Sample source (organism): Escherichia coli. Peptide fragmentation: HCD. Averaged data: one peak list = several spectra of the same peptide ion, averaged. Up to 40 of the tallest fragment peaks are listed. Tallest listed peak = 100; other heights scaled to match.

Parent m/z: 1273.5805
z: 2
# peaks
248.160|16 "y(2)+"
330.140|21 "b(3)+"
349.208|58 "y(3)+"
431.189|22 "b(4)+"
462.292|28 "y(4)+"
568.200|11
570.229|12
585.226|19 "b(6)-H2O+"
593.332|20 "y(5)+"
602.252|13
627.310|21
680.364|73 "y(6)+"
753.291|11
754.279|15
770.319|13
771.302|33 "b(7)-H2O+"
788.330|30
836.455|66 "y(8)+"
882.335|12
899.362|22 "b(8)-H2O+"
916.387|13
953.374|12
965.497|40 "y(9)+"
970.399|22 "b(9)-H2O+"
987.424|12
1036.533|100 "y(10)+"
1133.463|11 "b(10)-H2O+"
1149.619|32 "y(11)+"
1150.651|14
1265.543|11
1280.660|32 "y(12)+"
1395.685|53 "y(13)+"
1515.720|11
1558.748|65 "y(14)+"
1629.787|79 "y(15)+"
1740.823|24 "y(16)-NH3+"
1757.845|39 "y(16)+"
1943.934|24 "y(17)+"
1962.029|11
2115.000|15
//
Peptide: NSQTGN(+0.98)WQAYDMIAEGVSMITTK, 85% or N(+0.98)SQTGNWQAYDMIAEGVSMITTK, 10%
Positional isomers that this scan does not fully resolve.
Mods: deamidation on N6; Calculated monoisotopic mass: 2545.1465 Da; Protein: Intermembrane phospholipid transport system binding protein MlaC (mlaC, P0ADV7); Species: Escherichia coli